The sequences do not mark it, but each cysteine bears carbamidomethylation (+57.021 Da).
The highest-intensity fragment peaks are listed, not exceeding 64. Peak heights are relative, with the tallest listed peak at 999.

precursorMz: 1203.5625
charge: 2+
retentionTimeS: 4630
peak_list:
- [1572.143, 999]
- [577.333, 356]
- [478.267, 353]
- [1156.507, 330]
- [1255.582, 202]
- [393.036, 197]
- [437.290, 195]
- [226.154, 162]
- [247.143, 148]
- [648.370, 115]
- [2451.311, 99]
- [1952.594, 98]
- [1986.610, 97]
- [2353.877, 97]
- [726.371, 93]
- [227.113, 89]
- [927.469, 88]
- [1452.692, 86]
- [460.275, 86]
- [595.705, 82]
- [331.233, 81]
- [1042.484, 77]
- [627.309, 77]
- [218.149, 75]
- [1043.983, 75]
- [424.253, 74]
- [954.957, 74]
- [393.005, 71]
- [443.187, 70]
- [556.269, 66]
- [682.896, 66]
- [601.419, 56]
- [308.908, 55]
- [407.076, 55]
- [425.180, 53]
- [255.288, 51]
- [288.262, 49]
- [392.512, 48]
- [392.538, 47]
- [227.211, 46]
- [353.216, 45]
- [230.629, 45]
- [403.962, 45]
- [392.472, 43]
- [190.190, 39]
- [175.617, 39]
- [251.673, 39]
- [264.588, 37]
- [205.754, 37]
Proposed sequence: VFLSNTNDM[+15.9949]LVDDGDFFEIAK
Reliability: probable, 90%
Formula: C107H160N24O37S | Error: +0.3 ppm | Explained intensity: 16% | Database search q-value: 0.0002 | Neutral mass: 2405.110 Da | Residues the ladder does not order: V1-F2, L3-L10, D12-F17, A20-K21
Peak identities: 218.149: y2, 247.143: b2, 331.233: y3, 460.275: y4, 1156.507: y10, 1255.582: y11

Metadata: The sample under study is from Schistosoma mansoni. Sample details: material: esophageal fragment of adult worm; time: adult, 45 days after mouse infection. The peptides come from proteins digested with trypsin. Run on Q Exactive HF.